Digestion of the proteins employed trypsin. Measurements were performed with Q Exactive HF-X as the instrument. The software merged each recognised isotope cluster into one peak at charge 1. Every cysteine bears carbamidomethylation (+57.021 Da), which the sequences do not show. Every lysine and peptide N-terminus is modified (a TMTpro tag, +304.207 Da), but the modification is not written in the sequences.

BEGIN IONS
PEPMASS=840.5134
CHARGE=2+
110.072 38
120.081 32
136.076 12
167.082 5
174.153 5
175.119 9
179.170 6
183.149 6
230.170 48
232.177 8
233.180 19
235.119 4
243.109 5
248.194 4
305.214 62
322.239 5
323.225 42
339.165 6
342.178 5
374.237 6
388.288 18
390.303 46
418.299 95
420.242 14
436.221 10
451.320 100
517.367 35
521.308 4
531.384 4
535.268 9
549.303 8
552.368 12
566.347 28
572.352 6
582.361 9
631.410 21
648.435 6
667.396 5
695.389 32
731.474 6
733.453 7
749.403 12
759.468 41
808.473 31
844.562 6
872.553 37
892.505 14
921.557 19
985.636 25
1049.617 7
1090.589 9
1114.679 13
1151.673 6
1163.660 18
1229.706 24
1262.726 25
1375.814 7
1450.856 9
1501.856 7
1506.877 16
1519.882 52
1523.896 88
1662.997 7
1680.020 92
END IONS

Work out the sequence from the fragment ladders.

The precursor m/z of 840.5134 at charge 2+ translates to a neutral mass of 1679.012 Da.

The y-ion series, read from the C-terminus, with a start of 19.018 (water plus a proton):
y1 451.320: +432.302 = K(+304.21)
y2 566.347: +115.027 = D
y3 695.389: +129.042 = E
y4 808.473: +113.084 = L/I
y5 921.557: +113.084 = L/I
y6 1049.617: +128.060 = Q
y7 1163.660: +114.043 = N
y8 1262.726: +99.066 = V
Remainder from the last y ion to MH+: 417.29 = L/I with the terminal +304.21

b ions: N-terminus first, starting mass one proton (1.007):
b1 418.299: +417.292 = L/I with the terminal +304.21
b2 517.367: +99.068 = V
b3 631.410: +114.043 = N
b4 759.468: +128.058 = Q
b5 872.553: +113.085 = L/I
b6 985.636: +113.083 = L/I
b7 1114.679: +129.043 = E
b8 1229.706: +115.027 = D
Last b ion to MH+ minus water: 432.30 = K(+304.21)

IVNQLLEDK, calculated mass 1679.011 Da, is the peptide that was matched. Note that the steps do not separate L from I.

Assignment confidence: 99%
Identified fragments:
y1 451.320
y2 566.347
y3 695.389
y4 808.473
y5 921.557
y6 1049.617
y7 1163.660
y8 1262.726
b1 418.299
b2 517.367
b3 631.410
b4 759.468
b5 872.553
b6 985.636
b7 1114.679
b8 1229.706
a1 390.303
a4 731.474
a5 844.562
p 1680.020
int NQ 243.109
int VNQ 342.178
cleaved tag 305.214